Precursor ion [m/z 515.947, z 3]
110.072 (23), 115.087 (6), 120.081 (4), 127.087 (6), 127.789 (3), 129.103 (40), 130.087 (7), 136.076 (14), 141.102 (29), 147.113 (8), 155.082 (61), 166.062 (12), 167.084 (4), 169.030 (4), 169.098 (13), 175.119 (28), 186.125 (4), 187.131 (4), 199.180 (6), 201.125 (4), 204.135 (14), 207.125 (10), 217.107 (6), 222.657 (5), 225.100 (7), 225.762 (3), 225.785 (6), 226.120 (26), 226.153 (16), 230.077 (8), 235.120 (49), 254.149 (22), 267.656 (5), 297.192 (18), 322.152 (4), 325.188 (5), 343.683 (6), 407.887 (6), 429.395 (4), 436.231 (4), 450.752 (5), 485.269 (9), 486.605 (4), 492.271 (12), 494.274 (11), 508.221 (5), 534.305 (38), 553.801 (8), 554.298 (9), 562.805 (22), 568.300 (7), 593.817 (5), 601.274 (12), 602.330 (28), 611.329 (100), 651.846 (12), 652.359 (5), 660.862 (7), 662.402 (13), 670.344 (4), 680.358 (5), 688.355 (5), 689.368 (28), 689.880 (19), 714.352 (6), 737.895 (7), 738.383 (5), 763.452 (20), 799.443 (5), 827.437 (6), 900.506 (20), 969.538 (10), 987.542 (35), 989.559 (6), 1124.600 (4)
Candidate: APGVPHSHTKPYVR
ID confidence: 99%
Molecular formula: C70H108N22O18; Monoisotopic mass: 1544.8212 Da; Explained intensity: 71%; Cleavages seen: 11 of 13
Ion assignments: 110.072 H immonium | 127.087 int. PG-CO | 136.076 Y immonium | 141.102 a2 | 155.082 int. PG | 169.098 b2 | 175.119 y1 | 207.125 int. PH-CO | 225.100 int. HS | 226.120 b3 | 235.120 int. PH | 254.149 int. PGV | 267.656 y4 2+ | 297.192 a4 | 322.152 int. PHS | 325.188 b4 | 450.752 y7 2+ | 485.269 y8-H2O 2+ | 492.271 y13 3+ | 494.274 y8 2+ | 534.305 y4 | 553.801 y9-H2O 2+ | 554.298 y9-NH3 2+ | 562.805 y9 2+ | 602.330 y10-H2O 2+ | 611.329 y10 2+ | 652.359 y11-NH3 2+ | 660.862 y11 2+ | 662.402 y5 | 688.355 int. PHSHTK | 689.368 y12 2+ | 737.895 y13 2+ | 763.452 y6 | 900.506 y7 | 969.538 y8-H2O | 987.542 y8 | 1124.600 y9

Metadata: In terms of species, the sample is from Triticum aestivum. Sample details: material: protoplasts; genotype: transient expression of TaSGT1-GFP; treatment: bait TaSGT1-GFP; time: 16 h after transfection; extract: immunoprecipitation eluate. The protein sample was treated with trypsin for digestion. Fragmentation was done with HCD.